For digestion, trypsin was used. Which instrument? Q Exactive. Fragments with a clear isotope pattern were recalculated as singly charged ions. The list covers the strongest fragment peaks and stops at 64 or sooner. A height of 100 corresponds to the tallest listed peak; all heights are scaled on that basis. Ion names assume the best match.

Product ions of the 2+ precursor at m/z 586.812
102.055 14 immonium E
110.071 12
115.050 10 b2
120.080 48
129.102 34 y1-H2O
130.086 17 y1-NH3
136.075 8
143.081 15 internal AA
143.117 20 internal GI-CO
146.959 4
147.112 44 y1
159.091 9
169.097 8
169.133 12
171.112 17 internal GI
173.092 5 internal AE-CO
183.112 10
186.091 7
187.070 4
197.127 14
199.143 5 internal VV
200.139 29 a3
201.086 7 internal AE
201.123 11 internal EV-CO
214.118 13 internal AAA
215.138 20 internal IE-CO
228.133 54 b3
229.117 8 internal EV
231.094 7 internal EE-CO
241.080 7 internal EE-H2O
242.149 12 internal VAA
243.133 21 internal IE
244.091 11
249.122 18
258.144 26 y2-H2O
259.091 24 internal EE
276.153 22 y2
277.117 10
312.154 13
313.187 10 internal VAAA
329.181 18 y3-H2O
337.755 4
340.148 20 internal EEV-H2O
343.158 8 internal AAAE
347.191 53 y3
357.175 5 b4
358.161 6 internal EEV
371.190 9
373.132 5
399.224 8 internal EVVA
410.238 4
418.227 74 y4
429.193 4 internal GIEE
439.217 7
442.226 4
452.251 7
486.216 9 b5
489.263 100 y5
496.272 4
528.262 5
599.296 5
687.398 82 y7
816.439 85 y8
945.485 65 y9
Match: GGIEEVVAAAEK
Reliability: 99%
Other candidates: n/a
PTMs: none; Elemental formula: C50H85N13O19; Calculated monoisotopic mass: 1171.6085 Da; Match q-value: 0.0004; Precursor neutral mass: 1171.609 Da; Residues the ladder does not order: none